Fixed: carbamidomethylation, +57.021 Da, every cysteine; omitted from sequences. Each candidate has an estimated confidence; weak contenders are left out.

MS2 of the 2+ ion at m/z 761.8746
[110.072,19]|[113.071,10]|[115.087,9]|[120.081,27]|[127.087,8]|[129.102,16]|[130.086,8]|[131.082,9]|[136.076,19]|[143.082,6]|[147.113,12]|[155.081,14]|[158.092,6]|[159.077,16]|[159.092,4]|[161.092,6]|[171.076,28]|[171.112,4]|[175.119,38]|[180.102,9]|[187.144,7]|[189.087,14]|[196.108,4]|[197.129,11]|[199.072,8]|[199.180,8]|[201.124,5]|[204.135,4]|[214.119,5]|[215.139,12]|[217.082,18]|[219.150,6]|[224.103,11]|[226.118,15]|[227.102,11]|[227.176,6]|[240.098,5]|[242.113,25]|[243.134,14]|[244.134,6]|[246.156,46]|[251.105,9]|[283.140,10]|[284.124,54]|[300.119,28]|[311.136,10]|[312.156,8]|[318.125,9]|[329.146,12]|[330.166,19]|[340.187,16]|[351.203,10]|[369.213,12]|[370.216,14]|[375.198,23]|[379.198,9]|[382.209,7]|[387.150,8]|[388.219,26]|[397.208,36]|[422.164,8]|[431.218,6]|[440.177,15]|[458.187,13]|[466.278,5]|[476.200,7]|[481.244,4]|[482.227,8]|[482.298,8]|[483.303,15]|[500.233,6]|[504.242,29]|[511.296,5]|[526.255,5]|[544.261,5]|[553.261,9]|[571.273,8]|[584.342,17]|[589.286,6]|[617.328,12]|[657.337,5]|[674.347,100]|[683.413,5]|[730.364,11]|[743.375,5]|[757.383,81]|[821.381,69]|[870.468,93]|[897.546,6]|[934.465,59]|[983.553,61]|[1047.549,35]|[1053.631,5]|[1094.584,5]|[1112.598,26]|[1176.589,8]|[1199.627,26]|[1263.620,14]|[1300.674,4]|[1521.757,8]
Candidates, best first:
* ASTSELLM(ox)GLEEAR, probability 0.99
Modified residues: oxidation on M8 | Cleavages seen: 12 of 13 | Precursor neutral mass: 1521.735 Da
Peaks accounted for: a2 (131.08) | y1-17 (158.09) | b2 (159.08) | y1 (175.12) | b3-18 (242.11) | y2 (246.16) | internal SEL-18 (312.16) | b4-18 (329.15) | internal SEL (330.17) | y3 (375.20) | b5-18 (458.19) | b5 (476.20) | y4 (504.24) | b6-18 (571.27) | b6 (589.29) | y5 (617.33) | y6 (674.35) | y7-64 (757.38) | y7 (821.38) | y8-64 (870.47) | y8 (934.47) | y9-64 (983.55) | y9 (1047.55) | y10-64 (1112.60) | y10 (1176.59) | y11-64 (1199.63) | y11 (1263.62) | y12-64 (1300.67)

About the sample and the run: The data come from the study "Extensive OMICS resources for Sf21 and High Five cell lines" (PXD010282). The study's record names Spodoptera frugiperda and Trichoplusia ni. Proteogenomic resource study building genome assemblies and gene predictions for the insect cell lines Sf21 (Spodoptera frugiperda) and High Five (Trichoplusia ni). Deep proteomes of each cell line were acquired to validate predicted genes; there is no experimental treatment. Peptides were generated by digestion with trypsin. Processing: isotope clusters collapsed and converted to charge 1; other peaks left as measured.